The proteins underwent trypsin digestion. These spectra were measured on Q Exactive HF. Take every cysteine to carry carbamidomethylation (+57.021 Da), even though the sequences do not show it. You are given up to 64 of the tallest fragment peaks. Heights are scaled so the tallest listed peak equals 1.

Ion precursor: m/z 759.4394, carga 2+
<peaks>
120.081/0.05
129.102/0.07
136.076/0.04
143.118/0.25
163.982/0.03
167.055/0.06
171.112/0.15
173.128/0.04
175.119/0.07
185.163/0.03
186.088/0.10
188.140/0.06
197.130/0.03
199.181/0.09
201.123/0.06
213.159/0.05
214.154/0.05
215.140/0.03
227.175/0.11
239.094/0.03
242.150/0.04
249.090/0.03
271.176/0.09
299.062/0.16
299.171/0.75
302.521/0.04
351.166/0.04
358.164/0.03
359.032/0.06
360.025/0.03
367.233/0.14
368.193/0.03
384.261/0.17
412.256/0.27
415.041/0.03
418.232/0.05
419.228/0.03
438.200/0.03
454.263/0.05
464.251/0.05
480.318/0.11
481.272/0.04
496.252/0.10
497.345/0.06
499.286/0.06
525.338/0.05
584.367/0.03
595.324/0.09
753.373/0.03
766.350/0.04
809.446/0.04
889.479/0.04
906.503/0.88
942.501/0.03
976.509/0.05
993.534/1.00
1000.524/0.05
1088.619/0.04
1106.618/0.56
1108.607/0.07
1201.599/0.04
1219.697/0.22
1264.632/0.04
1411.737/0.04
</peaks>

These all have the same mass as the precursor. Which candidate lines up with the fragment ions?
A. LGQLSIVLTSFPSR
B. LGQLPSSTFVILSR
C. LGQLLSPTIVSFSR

LGQLLSPTIVSFSR (C). Tally of matched b and y ions: 8 for A, 6 for B and 12 for C.

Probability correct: 0.99
Peak labels: 175.119 [y1], 496.252 [y4], 595.324 [y5], 809.446 [y7], 906.503 [y8], 993.534 [y9], 1106.618 [y10], 1219.697 [y11], 171.112 [b2], 299.171 [b3], 412.256 [b4], 525.338 [b5], 889.479 [y8-NH3], 976.509 [y9-NH3], 1088.619 [y10-H2O], 143.118 [a2], 271.176 [a3], 384.261 [a4], 497.345 [a5], 173.128 [int(LS-CO)], 185.163 [int(IV-CO)], 186.088 [int(GQ)], 199.181 [int(LL-CO)], 201.123 [int(LS)], 213.159 [int(IV)], 214.154 [int(QL-CO)], 215.140 [int(TI)], 227.175 [int(LL)], 242.150 [int(QL)], 120.081 [immonium F]